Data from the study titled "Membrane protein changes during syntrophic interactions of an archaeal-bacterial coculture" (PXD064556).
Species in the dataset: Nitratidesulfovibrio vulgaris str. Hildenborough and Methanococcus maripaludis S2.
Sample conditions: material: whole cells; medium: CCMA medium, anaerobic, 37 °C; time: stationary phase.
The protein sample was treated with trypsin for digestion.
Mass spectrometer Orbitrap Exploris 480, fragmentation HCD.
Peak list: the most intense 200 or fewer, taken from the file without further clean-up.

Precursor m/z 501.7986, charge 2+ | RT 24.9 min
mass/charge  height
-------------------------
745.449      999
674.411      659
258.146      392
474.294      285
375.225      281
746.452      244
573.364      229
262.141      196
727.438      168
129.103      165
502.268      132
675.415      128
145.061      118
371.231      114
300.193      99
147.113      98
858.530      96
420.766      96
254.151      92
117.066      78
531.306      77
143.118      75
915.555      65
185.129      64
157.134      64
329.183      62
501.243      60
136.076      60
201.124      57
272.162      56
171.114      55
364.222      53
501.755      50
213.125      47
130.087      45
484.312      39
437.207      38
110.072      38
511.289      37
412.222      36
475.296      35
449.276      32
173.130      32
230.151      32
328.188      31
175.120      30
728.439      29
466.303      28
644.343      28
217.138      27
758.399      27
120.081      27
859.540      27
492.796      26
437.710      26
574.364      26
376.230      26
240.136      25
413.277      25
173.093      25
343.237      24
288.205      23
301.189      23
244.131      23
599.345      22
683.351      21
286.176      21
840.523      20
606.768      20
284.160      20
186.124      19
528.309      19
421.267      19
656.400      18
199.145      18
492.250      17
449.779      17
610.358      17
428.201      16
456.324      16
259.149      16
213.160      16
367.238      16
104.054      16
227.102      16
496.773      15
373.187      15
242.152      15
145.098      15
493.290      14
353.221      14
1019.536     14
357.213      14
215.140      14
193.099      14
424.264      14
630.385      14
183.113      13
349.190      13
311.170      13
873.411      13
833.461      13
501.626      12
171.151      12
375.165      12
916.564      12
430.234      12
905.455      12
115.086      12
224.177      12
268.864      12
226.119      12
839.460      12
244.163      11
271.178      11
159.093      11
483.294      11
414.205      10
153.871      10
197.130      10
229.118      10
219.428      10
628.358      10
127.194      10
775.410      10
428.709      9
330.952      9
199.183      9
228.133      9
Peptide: SGLATVVLDK
Estimated confidence: firm, 99%
Molecular formula: C44H79N11O15 | Matched intensity: 81% | Species: Nitratidesulfovibrio vulgaris | Residues the ladder does not order: none
Annotated peaks: 117.066 a2, 129.103 y1-H2O, 130.087 y1-NH3, 143.118 int(GL-CO), 145.061 b2, 145.098 int(AT-CO), 147.113 y1, 157.134 int(LA-CO), 171.114 int(GL), 171.151 int(VV-CO), 173.093 int(AT), 173.130 int(TV-CO), 183.113 int(TV-H2O), 185.129 int(LA), 199.145 int(VV), 201.124 int(TV), 213.160 int(VL), 229.118 int(LD), 230.151 a3, 240.136 b3-H2O, 242.152 int(GLA), 244.131 y2-H2O, 254.151 int(ATV-H2O), 258.146 b3, 259.149 b3 isotope, 262.141 y2, 272.162 int(ATV), 286.176 int(LAT), 300.193 int(TVV), 301.189 a4, 311.170 b4-H2O, 328.188 int(VLD), 329.183 b4, 357.213 y3-H2O, 364.222 y7-H2O++, 371.231 int(ATVV), 375.225 y3, 376.230 y3 isotope, 412.222 b5-H2O, 413.277 int(TVVL), 420.766 y8-H2O++, 421.267 y8-H2O++ isotope, 430.234 b5, 449.276 y9-H2O++, 449.779 y9-H2O++ isotope, 474.294 y4, 475.296 y4 isotope, 492.796 prec-H2O++, 511.289 b6-H2O, 573.364 y5, 574.364 y5 isotope, 610.358 b7-H2O, 656.400 y6-H2O, 674.411 y6, 675.415 y6 isotope, 727.438 y7-H2O, 728.439 y7-H2O isotope, 745.449 y7, 746.452 y7 isotope, 840.523 y8-H2O, 858.530 y8, 859.540 y8 isotope, 915.555 y9, 916.564 y9 isotope